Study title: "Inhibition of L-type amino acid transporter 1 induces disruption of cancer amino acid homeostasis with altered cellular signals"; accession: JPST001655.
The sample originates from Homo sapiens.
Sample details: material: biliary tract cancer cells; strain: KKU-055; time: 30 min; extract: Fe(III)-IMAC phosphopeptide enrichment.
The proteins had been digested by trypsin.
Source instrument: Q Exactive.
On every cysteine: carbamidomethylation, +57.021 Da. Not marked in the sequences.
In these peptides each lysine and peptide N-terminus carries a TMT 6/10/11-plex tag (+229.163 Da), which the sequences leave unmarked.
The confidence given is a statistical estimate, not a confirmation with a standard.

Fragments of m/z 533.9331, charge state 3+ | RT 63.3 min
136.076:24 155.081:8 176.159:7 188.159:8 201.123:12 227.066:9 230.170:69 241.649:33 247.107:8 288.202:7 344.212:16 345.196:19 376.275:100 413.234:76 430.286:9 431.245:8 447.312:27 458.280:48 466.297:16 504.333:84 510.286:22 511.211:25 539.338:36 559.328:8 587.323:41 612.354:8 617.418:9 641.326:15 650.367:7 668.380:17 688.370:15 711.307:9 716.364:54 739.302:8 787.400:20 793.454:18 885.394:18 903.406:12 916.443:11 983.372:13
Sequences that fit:
1. NS[Phospho]PMEDLGAK - confident, 99%
Theoretical neutral mass: 1598.7781 Da | Error: -0.4 ppm | Intensity explained: 53% | Bonds covered: 7 of 9 | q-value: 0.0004 | Protein: TBC1 domain family member 9B (TBC1D9B, Q66K14) | Position in protein: 462-471 | Species: Homo sapiens | Neutral mass: 1598.777 Da
Labelled peaks:
mz,ion
230.170,tag ion
344.212,b1
376.275,y1
413.234,b2-H3PO4
430.286,y2-NH3
431.245,y6^2+
447.312,y2
504.333,y3
510.286,b3-H3PO4
511.211,b2
617.418,y4
641.326,b4-H3PO4
711.307,a4
739.302,b4
885.394,b6-H3PO4
983.372,b6